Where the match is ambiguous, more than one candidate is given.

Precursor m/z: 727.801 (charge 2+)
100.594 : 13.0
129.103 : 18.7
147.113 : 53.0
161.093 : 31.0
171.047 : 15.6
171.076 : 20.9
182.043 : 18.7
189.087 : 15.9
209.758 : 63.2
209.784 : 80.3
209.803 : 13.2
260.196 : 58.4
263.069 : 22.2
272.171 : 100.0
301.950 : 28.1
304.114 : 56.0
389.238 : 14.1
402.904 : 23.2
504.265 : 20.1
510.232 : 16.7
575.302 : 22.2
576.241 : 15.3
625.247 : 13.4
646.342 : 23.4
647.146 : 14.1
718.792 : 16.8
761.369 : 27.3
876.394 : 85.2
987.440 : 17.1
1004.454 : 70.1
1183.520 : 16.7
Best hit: TSDM(ox)QDDAADEIK
How sure: almost certain, 99%
Runners-up: none in contention
Modifications: oxidation on M4 | Theoretical neutral mass: 1453.5879 Da | Explained intensity: 58% | Measured neutral mass: 1453.587 Da | Termini: one end was not made by the enzyme
Peak labels: 129.10 -> y1-H2O+ | 147.11 -> y1+ | 161.09 -> a2+ | 171.08 -> b2-H2O+ | 189.09 -> b2+ | 260.20 -> y2+ | 263.07 -> DM(ox) internal | 304.11 -> b3+ | 389.24 -> y3+ | 504.27 -> y4+ | 575.30 -> y5+ | 576.24 -> y10++ | 625.25 -> y11-NH3++ | 646.34 -> y6+ | 718.79 -> p-H2O++ | 761.37 -> y7+ | 876.39 -> y8+ | 1004.45 -> y9+

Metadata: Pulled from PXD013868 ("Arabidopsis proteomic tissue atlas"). Sample from Arabidopsis thaliana. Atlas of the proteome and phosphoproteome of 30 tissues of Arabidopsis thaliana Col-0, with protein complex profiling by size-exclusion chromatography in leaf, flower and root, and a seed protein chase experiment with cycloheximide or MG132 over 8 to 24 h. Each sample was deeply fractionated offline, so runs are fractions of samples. Experimental condition: strain: Columbia-0; genotype: wild type. Protease for the digest: trypsin. Mass spectrometer Q Exactive HF, fragmentation HCD.